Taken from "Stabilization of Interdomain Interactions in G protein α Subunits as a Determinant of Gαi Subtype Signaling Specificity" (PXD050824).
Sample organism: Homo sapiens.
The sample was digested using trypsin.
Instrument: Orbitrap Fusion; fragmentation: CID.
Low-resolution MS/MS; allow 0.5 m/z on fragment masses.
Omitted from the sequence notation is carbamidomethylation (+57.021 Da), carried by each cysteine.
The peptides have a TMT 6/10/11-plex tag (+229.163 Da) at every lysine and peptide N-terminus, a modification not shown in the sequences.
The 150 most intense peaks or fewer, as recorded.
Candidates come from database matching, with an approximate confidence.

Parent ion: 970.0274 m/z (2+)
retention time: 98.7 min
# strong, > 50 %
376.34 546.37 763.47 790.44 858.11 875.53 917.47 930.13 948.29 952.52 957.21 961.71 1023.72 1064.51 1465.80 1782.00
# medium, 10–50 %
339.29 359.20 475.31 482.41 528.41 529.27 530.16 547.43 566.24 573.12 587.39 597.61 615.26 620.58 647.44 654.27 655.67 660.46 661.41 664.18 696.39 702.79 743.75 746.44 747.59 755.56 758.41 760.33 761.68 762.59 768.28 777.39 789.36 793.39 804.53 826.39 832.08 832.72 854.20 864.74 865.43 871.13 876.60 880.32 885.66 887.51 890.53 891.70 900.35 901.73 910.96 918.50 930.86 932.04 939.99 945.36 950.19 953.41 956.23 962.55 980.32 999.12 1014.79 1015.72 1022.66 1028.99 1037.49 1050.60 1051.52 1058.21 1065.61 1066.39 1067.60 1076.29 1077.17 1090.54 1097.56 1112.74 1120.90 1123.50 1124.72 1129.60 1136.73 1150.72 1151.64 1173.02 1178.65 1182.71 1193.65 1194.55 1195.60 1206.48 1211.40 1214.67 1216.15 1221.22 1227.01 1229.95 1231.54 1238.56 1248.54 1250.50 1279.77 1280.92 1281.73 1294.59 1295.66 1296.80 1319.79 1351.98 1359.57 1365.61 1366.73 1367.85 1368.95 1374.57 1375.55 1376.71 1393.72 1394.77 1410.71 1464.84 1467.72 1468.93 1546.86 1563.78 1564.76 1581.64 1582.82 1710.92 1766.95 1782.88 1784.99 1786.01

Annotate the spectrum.
* 376.34 = y(1) +K
* 475.31 = y(2) +V
* 546.37 = y(3) +A
* 746.44 = y(5) +TV
* 875.53 = y(6) +E
* 1022.66 = y(7) +F
* 1150.72 = y(8) +Q
* 1279.77 = y(9) +E
* 1366.73 = y(10) +S
* 1467.72 = y(11) +T
* 660.46 = b(4)
* 789.36 = b(5) +E
* 917.47 = b(6) +Q
* 1064.51 = b(7) +F
* 1294.59 = b(9) +ET
* 1393.72 = b(10) +V
* 1464.84 = b(11) +A
* 1563.78 = b(12) +V
* 359.20 = y(1)-17
* 528.41 = y(3)-18
* 547.43 = y(3) isotope
* 876.60 = y(6) isotope
* 918.50 = b(6) isotope
* 1065.61 = b(7) isotope

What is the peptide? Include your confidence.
{"QNTSEQFETVAVK": "99%"}

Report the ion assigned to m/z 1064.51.
m/z 1064.51 is labelled b(7), which refers to the first 7 residues (QNTSEQF), charge 1+.